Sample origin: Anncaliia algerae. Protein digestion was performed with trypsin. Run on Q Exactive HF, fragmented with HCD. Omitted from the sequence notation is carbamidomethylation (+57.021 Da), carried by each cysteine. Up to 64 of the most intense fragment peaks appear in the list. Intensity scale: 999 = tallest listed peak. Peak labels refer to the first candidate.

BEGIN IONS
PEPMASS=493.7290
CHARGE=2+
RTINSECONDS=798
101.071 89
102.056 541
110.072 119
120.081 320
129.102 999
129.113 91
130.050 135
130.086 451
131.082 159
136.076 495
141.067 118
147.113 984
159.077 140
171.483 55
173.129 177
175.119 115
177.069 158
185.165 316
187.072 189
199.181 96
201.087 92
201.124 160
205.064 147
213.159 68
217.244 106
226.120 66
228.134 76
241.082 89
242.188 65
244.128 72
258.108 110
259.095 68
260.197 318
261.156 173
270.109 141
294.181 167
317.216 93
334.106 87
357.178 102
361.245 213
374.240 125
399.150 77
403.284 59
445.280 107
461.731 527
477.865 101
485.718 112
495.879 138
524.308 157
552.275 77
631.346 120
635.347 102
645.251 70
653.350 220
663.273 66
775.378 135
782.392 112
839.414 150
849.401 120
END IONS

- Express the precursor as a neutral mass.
  Result 985.443 Da; calc: (m/z − 1.00728) × 2.

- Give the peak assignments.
  147.113  y1
260.197  y2
361.245  y3
524.308  y4
653.350  y5
782.392  y6
839.414  y7
205.064  b2
334.106  b3
129.102  y1-H2O
130.086  y1-NH3
242.188  y2-H2O
141.067  b2-CH4SO
270.109  b3-CH4SO
399.150  b4-CH4SO
177.069  a2
461.731  prec-CH4SO^2
102.056  imm. E
136.076  imm. Y

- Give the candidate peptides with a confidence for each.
    M[Oxidation]GEEYTLK, very high

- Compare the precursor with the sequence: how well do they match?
  The mass error is +0.8 ppm, as the calculated m/z is 493.7286.

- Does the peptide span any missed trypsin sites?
  Count: 0.

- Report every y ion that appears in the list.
  y1, y2, y3, y4, y5, y6 and y7.